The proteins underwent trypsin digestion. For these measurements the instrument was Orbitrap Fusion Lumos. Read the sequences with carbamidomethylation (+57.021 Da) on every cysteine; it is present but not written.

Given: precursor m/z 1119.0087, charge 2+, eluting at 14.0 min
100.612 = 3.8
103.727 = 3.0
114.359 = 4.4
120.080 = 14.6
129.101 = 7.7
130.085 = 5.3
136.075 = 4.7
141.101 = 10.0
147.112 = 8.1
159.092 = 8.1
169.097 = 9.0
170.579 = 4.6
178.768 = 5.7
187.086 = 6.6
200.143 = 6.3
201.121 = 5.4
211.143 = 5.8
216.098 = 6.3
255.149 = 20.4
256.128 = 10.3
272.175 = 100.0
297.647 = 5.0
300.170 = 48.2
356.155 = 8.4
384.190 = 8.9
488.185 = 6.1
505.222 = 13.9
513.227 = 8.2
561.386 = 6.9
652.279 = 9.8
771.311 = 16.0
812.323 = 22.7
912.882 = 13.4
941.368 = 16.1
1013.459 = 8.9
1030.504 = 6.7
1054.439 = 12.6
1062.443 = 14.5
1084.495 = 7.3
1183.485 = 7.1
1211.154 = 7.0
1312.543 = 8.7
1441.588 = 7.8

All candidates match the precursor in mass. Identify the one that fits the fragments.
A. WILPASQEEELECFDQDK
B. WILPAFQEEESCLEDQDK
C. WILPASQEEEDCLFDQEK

Final answer: A, WILPASQEEELECFDQDK. Matching b and y ions: 10 for A, 4 for B and 7 for C.

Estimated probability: 0.99
Assignments: 272.175 (a2+), 300.170 (b2+), 812.323 (y6+), 941.368 (y7+), 120.080 (imm F), 505.222 (y4+), 912.882 (y15++), 1054.439 (y8+), 256.128 (internal PAS), 141.101 (internal PA-CO), 169.097 (internal PA), 384.190 (internal PASQ), 1312.543 (y10+), 513.227 (internal PASQE), 147.112 (y1+), 159.092 (imm W), 1441.588 (y11+), 129.101 (y1-H2O+), 1183.485 (y9+), 216.098 (internal SQ), 211.143 (internal LP), 130.085 (y1-NH3+)